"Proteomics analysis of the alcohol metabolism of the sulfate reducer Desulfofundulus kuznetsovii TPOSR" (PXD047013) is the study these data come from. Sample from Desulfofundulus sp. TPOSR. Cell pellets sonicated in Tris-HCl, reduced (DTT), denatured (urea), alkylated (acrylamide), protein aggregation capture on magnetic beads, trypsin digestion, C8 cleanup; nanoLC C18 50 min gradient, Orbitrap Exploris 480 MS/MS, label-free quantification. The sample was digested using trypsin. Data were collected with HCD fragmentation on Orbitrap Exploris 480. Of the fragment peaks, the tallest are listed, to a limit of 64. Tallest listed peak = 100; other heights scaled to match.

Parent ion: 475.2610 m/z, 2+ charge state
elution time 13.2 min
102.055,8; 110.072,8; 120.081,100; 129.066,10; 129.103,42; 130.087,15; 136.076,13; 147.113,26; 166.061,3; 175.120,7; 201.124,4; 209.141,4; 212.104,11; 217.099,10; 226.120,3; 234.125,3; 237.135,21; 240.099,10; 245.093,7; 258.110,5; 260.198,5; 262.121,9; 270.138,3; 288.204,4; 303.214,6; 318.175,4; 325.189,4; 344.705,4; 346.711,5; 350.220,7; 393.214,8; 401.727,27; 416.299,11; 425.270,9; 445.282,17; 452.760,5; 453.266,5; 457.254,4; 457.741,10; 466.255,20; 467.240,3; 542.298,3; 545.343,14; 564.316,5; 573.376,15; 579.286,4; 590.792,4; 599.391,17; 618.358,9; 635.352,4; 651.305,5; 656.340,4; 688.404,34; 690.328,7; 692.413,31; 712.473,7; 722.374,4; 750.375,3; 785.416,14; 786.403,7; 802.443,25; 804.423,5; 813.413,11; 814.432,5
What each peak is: {"y1 +K": 147.113, "y2 +L": 260.198, "y4 +GQ": 445.282, "y5 +K": 573.376, "y6 +D": 688.404, "y6²⁺": 344.705, "y7 +N": 802.443, "y7²⁺": 401.727, "b2 +FN": 262.121, "b6": 690.328, "y1-H2O": 129.103, "y1-NH3": 130.087, "y7-NH3": 785.416, "y7-NH3²⁺": 393.214, "b2-NH3": 245.093, "a2": 234.125, "precursor-H2O²⁺": 466.255, "imm(F)": 120.081}
Candidate: FNDKGQLK (secure)
Formula: C42H68N12O13 | Theoretical neutral mass: 948.5029 Da | Error: +4.8 ppm | Bonds covered: 6 of 7